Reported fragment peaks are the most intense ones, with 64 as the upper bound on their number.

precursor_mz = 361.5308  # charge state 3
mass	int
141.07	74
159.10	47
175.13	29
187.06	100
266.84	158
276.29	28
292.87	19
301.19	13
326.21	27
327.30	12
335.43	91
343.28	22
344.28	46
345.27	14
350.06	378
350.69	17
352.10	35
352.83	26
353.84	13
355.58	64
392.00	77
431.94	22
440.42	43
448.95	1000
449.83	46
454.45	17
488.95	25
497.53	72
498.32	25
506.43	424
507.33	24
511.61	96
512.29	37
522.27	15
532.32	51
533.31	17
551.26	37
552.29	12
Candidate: ADNLHPFIR (99%)
Modified residues: none; Calculated mass: 1081.5669 Da; Precursor mass error: +3.4 ppm; Stretches of unproven order: N3-L4, P6-I8
Peak annotations: 159.10 = a2 | 175.13 = y1 | 187.06 = b2 | 266.84 = y4++ | 276.29 = b5++ | 335.43 = y5++ | 448.95 = y7++ | 506.43 = y8++ | 532.32 = y4 | 533.31 = y4 13C | 551.26 = b5 | 552.29 = b5 13C

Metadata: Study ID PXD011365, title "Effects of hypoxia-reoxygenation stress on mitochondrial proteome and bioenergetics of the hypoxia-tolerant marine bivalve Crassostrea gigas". Sample origin: Magallana gigas. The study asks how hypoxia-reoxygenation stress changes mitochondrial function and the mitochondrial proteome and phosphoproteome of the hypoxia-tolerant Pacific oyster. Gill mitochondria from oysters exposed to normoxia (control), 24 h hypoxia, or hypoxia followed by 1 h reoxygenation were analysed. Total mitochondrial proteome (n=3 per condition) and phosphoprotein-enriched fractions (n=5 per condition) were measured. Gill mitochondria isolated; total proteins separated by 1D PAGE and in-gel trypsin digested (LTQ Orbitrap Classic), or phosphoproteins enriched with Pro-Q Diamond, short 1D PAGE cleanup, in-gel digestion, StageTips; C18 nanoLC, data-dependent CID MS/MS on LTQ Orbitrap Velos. The sample: material: gill mitochondria; extract: phosphoprotein-enriched mitochondrial proteins. Proteins were subjected to digestion with trypsin. Fragment masses are of low resolution, good to about 0.5 m/z.